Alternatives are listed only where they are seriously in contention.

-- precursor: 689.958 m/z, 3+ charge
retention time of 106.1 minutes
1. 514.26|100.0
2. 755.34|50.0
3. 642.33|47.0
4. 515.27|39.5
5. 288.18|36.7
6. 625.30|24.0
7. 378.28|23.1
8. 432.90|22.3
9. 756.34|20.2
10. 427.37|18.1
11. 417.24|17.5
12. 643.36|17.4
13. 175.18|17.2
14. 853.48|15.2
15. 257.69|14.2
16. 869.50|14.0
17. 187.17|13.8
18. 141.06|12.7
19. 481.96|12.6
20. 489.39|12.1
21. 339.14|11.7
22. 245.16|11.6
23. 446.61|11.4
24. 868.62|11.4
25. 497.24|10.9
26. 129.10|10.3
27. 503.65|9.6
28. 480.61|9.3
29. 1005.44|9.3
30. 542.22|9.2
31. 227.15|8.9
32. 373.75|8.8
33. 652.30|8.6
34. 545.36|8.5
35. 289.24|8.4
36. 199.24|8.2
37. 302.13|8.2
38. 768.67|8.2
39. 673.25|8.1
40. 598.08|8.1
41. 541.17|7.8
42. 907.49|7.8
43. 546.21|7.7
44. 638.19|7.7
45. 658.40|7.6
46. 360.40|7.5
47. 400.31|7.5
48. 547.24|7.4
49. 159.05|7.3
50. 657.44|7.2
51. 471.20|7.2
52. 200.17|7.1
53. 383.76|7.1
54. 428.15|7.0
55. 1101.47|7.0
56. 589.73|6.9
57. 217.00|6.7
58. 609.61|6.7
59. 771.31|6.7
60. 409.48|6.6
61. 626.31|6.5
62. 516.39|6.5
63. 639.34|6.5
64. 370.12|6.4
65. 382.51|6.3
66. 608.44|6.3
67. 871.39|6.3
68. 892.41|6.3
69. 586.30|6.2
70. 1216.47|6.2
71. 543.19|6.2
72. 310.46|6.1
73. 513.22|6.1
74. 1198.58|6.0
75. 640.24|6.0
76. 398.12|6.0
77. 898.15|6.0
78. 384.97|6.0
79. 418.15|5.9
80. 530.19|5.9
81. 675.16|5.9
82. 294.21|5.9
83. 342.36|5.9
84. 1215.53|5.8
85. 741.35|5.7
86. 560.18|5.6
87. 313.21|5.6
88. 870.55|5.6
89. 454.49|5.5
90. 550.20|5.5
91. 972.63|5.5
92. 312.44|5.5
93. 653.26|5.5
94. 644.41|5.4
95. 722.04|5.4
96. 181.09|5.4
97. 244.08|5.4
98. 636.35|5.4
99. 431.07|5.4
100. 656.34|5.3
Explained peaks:
ion	m/z
y4	514.26
y6	755.34
y5	642.33
y4 M+1	515.27
y2	288.18
y5-NH3	625.30
y6++	378.28
y6 M+1	756.34
y3	417.24
y5 M+1	643.36
y1	175.18
y4++	257.69
y7	869.50
b2	187.17
y4-NH3	497.24
b5-H2O	542.22
b3	302.13
a2	159.05
b10-H3PO4	1101.47
y5-NH3 M+1	626.31
y15-H3PO4++	892.41
y3 M+1	418.15
b6	675.16
b5	560.18
y7 M+1	870.55
b4	431.07
Sequence: ADDEEDLS[Phospho]DENIQPELR, very high
Mods: phosphorylation on S8
Share of listed intensity explained: 47%
Bond coverage: 12 of 16
Measured neutral mass: 2066.852 Da

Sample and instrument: Species of origin: Saccharomyces cerevisiae. Protease for the digest: trypsin. For these measurements the instrument was Orbitrap Fusion Lumos. Expect fragment mass errors of up to 0.5 m/z.